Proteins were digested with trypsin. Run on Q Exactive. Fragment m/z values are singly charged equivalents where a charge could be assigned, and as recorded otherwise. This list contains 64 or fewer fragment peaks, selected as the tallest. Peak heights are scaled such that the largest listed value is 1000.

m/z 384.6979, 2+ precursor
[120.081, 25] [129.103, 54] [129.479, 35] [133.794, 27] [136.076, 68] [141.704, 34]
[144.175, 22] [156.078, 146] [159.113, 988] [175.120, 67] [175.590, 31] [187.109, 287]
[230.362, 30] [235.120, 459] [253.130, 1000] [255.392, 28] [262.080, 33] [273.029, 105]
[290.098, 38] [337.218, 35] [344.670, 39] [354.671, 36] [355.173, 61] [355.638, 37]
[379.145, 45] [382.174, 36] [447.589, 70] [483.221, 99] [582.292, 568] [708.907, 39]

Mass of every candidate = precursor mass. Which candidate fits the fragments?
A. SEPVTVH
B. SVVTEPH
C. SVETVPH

The answer is B.

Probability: 0.98
Peak annotations: y(1) = 156.078; y(2) = 253.130; y(3) = 382.174; y(4) = 483.221; y(5) = 582.292; b(2) = 187.109; y(2)-H2O = 235.120; a(2) = 159.113